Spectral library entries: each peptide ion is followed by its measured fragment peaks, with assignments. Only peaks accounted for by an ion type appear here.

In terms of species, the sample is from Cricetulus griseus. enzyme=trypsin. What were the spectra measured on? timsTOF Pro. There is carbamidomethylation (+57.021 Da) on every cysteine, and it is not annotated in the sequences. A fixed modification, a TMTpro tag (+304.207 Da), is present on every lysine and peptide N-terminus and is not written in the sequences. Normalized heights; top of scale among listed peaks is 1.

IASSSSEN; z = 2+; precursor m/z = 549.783
305.2150 -- 0.227 whole tag
390.3060 -- 0.206 a1
418.2990 -- 1.000 b1
489.3340 -- 0.837 b2
558.3530 -- 0.575 b3-H2O
576.3660 -- 0.924 b3
635.4060 -- 0.199 a4
645.3900 -- 0.409 b4-H2O
663.3970 -- 0.500 b4
722.4330 -- 0.181 a5
732.4230 -- 0.416 b5-H2O
750.4340 -- 0.198 b5
819.4510 -- 0.426 b6-H2O
837.4660 -- 0.109 b6
Estimated probability: 0.99